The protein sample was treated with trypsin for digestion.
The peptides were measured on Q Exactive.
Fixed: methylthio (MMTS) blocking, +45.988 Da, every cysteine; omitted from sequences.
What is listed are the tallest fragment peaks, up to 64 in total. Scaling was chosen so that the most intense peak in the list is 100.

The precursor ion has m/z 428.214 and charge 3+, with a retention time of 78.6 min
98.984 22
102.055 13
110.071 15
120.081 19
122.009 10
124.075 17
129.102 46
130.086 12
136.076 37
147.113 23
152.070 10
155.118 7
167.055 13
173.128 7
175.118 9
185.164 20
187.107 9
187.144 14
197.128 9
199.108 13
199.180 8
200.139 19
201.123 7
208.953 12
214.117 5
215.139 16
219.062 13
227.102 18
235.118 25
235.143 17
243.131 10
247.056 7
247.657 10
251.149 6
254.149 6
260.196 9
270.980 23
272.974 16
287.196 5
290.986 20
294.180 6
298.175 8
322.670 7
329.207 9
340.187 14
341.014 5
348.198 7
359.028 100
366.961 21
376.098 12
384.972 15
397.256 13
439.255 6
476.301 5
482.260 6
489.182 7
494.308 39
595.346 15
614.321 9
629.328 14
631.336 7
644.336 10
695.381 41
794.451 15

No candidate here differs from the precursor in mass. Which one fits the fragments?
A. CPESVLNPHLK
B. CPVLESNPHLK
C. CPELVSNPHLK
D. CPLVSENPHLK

C

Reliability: 99%
Matched peaks: y1 = 147.11, y2 = 260.20, y3 = 397.26, y4 = 494.31, y4++ = 247.66, y6 = 695.38, y6++ = 348.20, y7 = 794.45, b2 = 247.06, b3 = 376.10, b4 = 489.18, y1-H2O = 129.10, y1-NH3 = 130.09, a1 = 122.01, a2 = 219.06, internal PEL = 340.19, internal PELV = 439.26, immonium E = 102.06, immonium H = 110.07